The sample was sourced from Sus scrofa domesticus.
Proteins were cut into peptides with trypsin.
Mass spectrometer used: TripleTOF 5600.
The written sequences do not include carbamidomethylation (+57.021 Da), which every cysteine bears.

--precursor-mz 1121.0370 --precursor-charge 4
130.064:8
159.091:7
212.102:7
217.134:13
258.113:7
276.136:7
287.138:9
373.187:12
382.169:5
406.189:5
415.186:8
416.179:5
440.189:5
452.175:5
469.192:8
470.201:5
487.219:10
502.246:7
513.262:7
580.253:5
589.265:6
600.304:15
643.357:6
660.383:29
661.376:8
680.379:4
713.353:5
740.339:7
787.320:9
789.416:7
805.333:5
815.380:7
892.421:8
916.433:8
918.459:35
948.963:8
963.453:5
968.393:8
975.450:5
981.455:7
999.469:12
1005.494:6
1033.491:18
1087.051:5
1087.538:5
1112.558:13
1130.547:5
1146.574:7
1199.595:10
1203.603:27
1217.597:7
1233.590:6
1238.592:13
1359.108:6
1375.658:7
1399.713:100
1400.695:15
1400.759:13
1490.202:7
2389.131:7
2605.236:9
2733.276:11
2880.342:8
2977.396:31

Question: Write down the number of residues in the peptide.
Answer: A total of 39 residues.

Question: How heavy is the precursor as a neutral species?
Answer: The calculation (m/z − 1.00728) × 4 returns 4480.119 Da.

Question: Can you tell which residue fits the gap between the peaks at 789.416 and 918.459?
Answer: Observed difference: 129.043. Matching residue: glutamate (E). Residue mass: 129.043.

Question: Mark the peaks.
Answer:
| m/z | ion |
|---|---|
| 1399.713 | y12 |
| 918.459 | y7 |
| 2977.396 | y25 |
| 660.383 | y5 |
| 1203.603 | y10 |
| 1033.491 | y8 |
| 600.304 | b6 |
| 1112.558 | b11-H2O |
| 1238.592 | y21^2 |
| 373.187 | int(PFQ) |
| 999.469 | b10-H2O |
| 2733.276 | y23 |
| 1199.595 | b12-H2O |
| 487.219 | b5 |
| 2605.236 | y22 |
| 287.138 | b3 |
| 892.421 | y15^2 |
| 2880.342 | y24 |
| 916.433 | b9 |
| 948.963 | y16^2 |
| 159.091 | immonium W |
| 815.380 | b8 |
| 789.416 | y6 |
| 276.136 | int(FQ) |
| 1146.574 | y9 |
| 1217.597 | b12 |
| 2389.131 | y20 |
| 643.357 | y5-NH3 |
| 1005.494 | y17^2 |
| 416.179 | b4 |
| 1130.547 | b11 |
| 1087.051 | y18^2 |

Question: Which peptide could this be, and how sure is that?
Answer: TGQEALSQTTISWTPFQESSEYIISCHPVGIDEEPLQFR
Confidence: almost certain

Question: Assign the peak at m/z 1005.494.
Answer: The signal at m/z 1005.494 corresponds to y17^2, namely the last 17 residues (IISCHPVGIDEEPLQFR), charge 2+.